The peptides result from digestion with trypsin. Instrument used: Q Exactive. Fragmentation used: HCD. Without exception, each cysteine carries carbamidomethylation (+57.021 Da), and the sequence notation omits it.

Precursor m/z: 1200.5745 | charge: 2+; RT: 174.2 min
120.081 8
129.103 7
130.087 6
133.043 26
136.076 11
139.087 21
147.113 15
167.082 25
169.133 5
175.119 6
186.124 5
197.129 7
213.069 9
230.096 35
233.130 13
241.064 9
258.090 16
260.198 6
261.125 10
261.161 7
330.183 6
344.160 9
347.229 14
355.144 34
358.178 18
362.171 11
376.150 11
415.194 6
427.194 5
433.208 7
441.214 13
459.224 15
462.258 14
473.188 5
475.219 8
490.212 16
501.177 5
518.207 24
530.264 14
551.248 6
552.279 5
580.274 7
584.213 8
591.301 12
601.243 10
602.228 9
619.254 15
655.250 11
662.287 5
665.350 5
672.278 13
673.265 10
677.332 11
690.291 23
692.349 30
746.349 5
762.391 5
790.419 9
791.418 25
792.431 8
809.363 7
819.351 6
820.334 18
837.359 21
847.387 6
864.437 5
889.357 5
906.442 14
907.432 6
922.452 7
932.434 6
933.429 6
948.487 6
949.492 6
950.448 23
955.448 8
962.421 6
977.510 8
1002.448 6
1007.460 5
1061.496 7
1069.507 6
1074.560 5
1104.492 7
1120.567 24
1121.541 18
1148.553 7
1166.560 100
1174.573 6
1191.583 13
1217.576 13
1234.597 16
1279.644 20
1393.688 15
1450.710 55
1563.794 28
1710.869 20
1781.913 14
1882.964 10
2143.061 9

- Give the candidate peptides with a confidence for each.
  - CPPYTAFLGNLPYDVTEDSIK, firm, 99%

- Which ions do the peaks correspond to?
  {"imm F": 120.081, "y1-H2O": 129.103, "y1-NH3": 130.087, "a1": 133.043, "imm Y": 136.076, "y1": 147.113, "a2": 230.096, "internal PY-CO": 233.130, "b2": 258.090, "y2": 260.198, "internal PY": 261.125, "internal FL": 261.161, "internal PYT-H2O": 344.160, "y3": 347.229, "b3": 355.144, "internal PPY": 358.178, "internal PYT": 362.171, "internal PYD": 376.150, "internal PYTA": 433.208, "internal PPYT": 459.224, "y4": 462.258, "internal PYDV": 475.219, "a4": 490.212, "b4": 518.207, "internal PPYTA": 530.264, "internal PYTAF": 580.274, "y5": 591.301, "b5-H2O": 601.243, "b5": 619.254, "b6-H2O": 672.278, "internal PPYTAF": 677.332, "b6": 690.291, "y6": 692.349, "y7": 791.418, "a7": 809.363, "b7-H2O": 819.351, "b7": 837.359, "y8": 906.442, "a8": 922.452, "b8-H2O": 932.434, "b8-H2O+i": 933.429, "b8": 950.448, "b9": 1007.460, "y9": 1069.507, "b10-NH3": 1104.492, "y20²⁺": 1120.567, "y10-H2O": 1148.553, "y10": 1166.560, "p-H2O²⁺": 1191.583, "b11-NH3": 1217.576, "b11": 1234.597, "y11": 1279.644, "y12": 1393.688, "y13": 1450.710, "y14": 1563.794, "y15": 1710.869, "y16": 1781.913, "y17": 1882.964, "y19": 2143.061}

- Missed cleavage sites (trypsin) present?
  It has none.